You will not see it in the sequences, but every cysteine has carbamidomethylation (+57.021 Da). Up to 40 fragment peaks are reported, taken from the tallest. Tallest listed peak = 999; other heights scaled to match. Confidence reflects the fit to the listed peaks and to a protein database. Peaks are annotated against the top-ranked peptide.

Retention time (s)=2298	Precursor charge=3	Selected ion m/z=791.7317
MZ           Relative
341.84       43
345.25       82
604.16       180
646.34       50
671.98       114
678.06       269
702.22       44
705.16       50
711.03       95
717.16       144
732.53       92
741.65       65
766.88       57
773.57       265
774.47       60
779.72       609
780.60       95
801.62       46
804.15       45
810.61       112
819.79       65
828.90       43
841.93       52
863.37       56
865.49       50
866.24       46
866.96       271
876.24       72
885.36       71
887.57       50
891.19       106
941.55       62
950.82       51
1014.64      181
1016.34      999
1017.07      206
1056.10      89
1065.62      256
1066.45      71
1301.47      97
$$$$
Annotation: 345.25 = y3; 604.16 = y5; 671.98 = y17-H2O³⁺; 678.06 = y17³⁺; 711.03 = y18³⁺; 717.16 = y6; 741.65 = b12²⁺; 804.15 = y7; 819.79 = b14-H2O²⁺; 828.90 = b14²⁺; 876.24 = b15-H2O²⁺; 885.36 = b15²⁺; 891.19 = y8; 950.82 = b16²⁺; 1014.64 = b17²⁺; 1016.34 = y17²⁺; 1065.62 = b18²⁺; 1301.47 = b11-H2O
Suggested sequence: EIVPSLM(+15.99)EKFEYSSIMQTPK 90%
Mods: oxidation on M7 | Molecular formula: C106H169N23O34S2 | Theoretical neutral mass: 2372.1644 Da | Cleavages seen: 9 of 19 | From protein: Large ribosomal subunit protein uL5 (rplE, A0A2T5IP92) | Residues: 11-30 | Measured neutral mass: 2372.173 Da | Order not shown by the fragments: E1-I2, P4-Y12, P19-K20

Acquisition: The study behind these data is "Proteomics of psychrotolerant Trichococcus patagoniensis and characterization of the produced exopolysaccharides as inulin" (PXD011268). The origin of the sample is Trichococcus patagoniensis. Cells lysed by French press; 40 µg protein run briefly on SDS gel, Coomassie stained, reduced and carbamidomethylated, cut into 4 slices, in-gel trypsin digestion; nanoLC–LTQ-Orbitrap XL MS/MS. Experimental condition: strain: DSM 18806T; material: cells; treatment: growth at 0 °C; extract: French press lysate, in-gel tryptic digest; fraction: gel slice d. Protein digestion was performed with trypsin. Fragmentation by CID. Low-resolution MS/MS; allow 0.5 m/z on fragment masses.